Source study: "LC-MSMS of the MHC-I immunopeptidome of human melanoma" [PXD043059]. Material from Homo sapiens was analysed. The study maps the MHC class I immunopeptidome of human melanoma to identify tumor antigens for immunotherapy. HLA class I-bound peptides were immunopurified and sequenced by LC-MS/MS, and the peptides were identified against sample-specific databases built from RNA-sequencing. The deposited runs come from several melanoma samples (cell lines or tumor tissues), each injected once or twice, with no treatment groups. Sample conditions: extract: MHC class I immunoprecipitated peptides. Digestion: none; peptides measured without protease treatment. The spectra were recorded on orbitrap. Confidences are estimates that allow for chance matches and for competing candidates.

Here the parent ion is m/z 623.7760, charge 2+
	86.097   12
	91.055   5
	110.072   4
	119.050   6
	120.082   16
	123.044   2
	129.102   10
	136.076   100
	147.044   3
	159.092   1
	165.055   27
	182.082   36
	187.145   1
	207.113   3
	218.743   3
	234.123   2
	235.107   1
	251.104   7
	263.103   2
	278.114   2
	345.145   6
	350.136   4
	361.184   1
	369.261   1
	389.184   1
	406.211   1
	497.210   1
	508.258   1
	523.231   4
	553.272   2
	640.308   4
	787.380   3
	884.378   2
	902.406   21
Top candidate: KYNFSFDYY
Conf.: 99%
Could also be: n/a
Mods: none | Molecular formula: C62H75N11O17 | Monoisotopic mass: 1245.5342 Da | Matched intensity: 68% | From protein: Very-long-chain (3R)-3-hydroxyacyl-CoA dehydratase 2 (HACD2, Q6Y1H2) | Location: 207-215 | Organism: Homo sapiens | Precursor neutral mass: 1245.537 Da | Order not fixed by the main ion series: K1-N3
Peaks accounted for: 182.082 [y1], 345.145 [y2], 406.211 [b3], 553.272 [b4], 640.308 [b5], 787.380 [b6], 902.406 [b7], 389.184 [b3-NH3], 207.113 [internal FS-CO], 235.107 [internal FS], 263.103 [internal FD], 278.114 [internal YN], 350.136 [internal SFD], 120.082 [imm F], 136.076 [imm Y]